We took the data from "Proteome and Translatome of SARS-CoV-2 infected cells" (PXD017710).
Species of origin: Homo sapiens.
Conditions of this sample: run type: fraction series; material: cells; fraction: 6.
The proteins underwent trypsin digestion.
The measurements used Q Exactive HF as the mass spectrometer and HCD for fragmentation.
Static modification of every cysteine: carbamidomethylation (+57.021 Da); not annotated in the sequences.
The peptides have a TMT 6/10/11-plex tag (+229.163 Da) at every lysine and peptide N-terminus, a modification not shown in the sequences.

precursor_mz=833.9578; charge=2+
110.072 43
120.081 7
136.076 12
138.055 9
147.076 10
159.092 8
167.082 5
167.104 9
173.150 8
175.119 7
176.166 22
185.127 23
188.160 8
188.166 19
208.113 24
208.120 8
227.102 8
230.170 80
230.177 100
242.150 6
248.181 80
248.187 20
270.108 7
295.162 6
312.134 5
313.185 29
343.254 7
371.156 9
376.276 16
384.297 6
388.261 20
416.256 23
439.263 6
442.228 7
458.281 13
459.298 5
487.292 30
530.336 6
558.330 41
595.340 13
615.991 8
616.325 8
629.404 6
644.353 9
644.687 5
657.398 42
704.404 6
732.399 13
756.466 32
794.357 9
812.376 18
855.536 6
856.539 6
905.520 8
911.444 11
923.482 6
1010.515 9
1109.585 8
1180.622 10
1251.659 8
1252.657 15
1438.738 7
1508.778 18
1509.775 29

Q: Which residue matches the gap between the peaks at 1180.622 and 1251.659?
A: The distance between the peaks is 71.037, which fits the residue mass of alanine (A), 71.037.

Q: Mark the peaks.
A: 175.119 -> y1 +R; 812.376 -> y7; 911.444 -> y8 +V; 1010.515 -> y9 +V; 1109.585 -> y10 +V; 1180.622 -> y11 +A; 1251.659 -> y12 +A; 416.256 -> b1 +W; 487.292 -> b2 +A; 558.330 -> b3 +A; 657.398 -> b4 +V; 756.466 -> b5 +V; 855.536 -> b6 +V; 388.261 -> a1; 459.298 -> a2; 530.336 -> a3; 242.150 -> AAV internal; 159.092 -> imm. W; 230.170 -> tag ion

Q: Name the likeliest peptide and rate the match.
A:
- WAAVVVPPGEEQR (confidence 98%)